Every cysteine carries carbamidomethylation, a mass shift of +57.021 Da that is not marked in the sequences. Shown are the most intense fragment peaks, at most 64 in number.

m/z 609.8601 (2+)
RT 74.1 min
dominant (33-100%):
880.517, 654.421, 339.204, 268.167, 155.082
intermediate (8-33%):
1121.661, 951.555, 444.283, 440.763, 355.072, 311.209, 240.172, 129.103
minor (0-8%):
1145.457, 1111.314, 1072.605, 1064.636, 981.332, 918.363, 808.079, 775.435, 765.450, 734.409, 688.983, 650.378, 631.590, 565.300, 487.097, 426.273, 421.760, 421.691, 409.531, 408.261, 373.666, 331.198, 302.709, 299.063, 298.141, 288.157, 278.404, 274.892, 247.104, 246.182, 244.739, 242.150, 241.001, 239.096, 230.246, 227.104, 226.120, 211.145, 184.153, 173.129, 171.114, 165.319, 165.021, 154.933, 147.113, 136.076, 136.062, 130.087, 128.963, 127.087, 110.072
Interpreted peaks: 147.113 = y1 +K, 246.182 = y2 +V, 444.283 = y4 +PT, 654.421 = y6 +PL, 880.517 = y8 +PE, 440.763 = y8²⁺, 951.555 = y9 +A, 1064.636 = y10 +L, 1121.661 = y11 +G, 155.082 = b2 +PG, 268.167 = b3 +L, 339.204 = b4 +A, 565.300 = b6 +PE, 775.435 = b8 +PL, 1072.605 = b11 +PTV, 129.103 = y1-H2O, 130.087 = y1-NH3, 426.273 = y4-H2O, 765.450 = y7-H2O, 127.087 = a2, 240.172 = a3, 311.209 = a4, 171.114 = internal GL, 211.145 = internal PL, 227.104 = internal PE, 242.150 = internal GLA, 298.141 = internal APE
What it could be:
1. PGLAPEPLPTVK (prob. 0.99)
Mods: none | Chemical formula: C57H95N13O16 | Precursor error: +3.0 ppm | Intensity explained: 82% | Cleavages seen: 8 of 11 | Protein match: Ankyrin-2 (ANK2, Q01484) | Residues: 1741-1752 | Protein's organism: Homo sapiens | Residues the ladder does not order: P5-E6, P7-L8, P9-T10

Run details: In terms of species, the sample is from Homo sapiens. Cryostat sections lysed in SDS/DTT, alkylated, ethanol precipitated; lysines chemically acetylated with NAS-d3 for global/acetylome, or Fe(III)-IMAC phosphopeptide enrichment; tryptic digestion; nanoLC C18 on Q Exactive HF-X, top20 or top15 DDA. The sample: material: brain tissue, perirhinal cortex; clinical group: Alzheimer's disease (Braak stage III-IV); extract: Fe(III)-IMAC phosphopeptide enrichment. The proteins were cleaved with trypsin. The peptide ions were fragmented by HCD.